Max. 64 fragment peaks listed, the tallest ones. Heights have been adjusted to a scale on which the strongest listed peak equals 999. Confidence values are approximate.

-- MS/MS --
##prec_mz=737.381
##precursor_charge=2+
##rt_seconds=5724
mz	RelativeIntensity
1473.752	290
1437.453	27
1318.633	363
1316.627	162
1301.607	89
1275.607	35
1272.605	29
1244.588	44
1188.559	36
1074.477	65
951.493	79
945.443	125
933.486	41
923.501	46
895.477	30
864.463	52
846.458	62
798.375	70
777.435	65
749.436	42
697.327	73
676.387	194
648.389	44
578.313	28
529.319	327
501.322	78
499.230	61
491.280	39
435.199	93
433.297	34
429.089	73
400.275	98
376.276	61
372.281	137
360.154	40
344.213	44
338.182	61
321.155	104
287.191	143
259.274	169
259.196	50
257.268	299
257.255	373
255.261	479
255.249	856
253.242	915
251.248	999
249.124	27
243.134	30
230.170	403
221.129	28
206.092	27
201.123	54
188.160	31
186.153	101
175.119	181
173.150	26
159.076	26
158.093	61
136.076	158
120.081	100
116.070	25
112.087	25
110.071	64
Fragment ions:
mz,ion
230.170,tag ion
529.319,b3
1473.752,p
676.387,b4
175.119,y1
136.076,imm Y
287.191,b1
372.281,a2
945.443,y8
321.155,y2-NH3
120.081,imm F
400.275,b2
435.199,y3-NH3
951.493,b7
501.322,a3
697.327,y6
798.375,y7
777.435,b5
1074.477,y9
846.458,b6-H2O
158.093,y1-NH3
338.182,y2
864.463,b6
259.196,a1
923.501,a7
648.389,a4
749.436,a5
933.486,b7-H2O
112.087,imm R-NH3
Candidate: [TMT6plex]-GLEFTSSANYR
Posterior probability: 99%
Formula: C62[13C]4H101N16[15N]O21 | Calculated monoisotopic mass: 1472.7462 Da | Protein match: Acyl-coenzyme A thioesterase 1-like (A0A3Q2CSJ8) | Protein positions: 70-80 | Neutral mass: 1472.747 Da | Residues the ladder does not order: A8-N9

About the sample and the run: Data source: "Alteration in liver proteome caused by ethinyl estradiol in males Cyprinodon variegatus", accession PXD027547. Sampled organism(s): Cyprinodon variegatus. Sample details: run type: fraction series; material: liver; sex: male; TMT mix: 5 ethinyl estradiol 100 ng/L pools and 5 solvent control (DMSO) pools; time: 7 days exposure. Cleaved with trypsin. Note that the instrument was LTQ Orbitrap Elite.